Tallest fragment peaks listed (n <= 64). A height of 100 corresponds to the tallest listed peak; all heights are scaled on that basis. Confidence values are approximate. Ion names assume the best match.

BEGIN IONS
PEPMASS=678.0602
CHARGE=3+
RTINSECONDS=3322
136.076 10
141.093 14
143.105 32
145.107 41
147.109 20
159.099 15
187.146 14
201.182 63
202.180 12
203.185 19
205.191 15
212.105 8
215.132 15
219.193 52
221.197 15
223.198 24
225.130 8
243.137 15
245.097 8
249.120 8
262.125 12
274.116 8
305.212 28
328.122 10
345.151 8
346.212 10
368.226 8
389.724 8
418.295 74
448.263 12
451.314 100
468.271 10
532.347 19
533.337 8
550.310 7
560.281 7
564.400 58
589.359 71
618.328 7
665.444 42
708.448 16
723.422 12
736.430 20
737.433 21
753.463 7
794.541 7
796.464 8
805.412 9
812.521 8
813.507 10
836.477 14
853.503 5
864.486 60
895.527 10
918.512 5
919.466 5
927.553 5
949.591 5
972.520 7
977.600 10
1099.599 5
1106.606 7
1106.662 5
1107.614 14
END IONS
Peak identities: y_1 +K[iTRAQ8plex] at 451.314, y_2 +L at 564.400, y_3 +T at 665.444, y_4 +F at 812.521, b_1 +[iTRAQ8plex]-L at 418.295, b_2 +N at 532.347, b_3 +G at 589.359, b_4 +F at 736.430, b_5 +Q at 864.486, b_7 +LE at 1106.606, tag ion at 305.212
Sequence: [iTRAQ8plex]-LNGFQLENFTLK[iTRAQ8plex]
Confidence in the match: firm, 99%
Modifications: an iTRAQ 8-plex tag on the N-terminus and an iTRAQ 8-plex tag on K12 | Molecular formula: C80[13C]14H150N22[15N]2O25 | Precursor error: -1.3 ppm | Intensity explained: 41% | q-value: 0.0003 | From protein: Insulin-like growth factor 2 mRNA-binding protein 3 (IGF2BP3, O00425) | Species: Homo sapiens

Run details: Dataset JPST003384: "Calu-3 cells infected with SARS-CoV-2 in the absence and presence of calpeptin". Organism of origin: Homo sapiens. The sample was digested using trypsin. Recorded on TripleTOF 5600.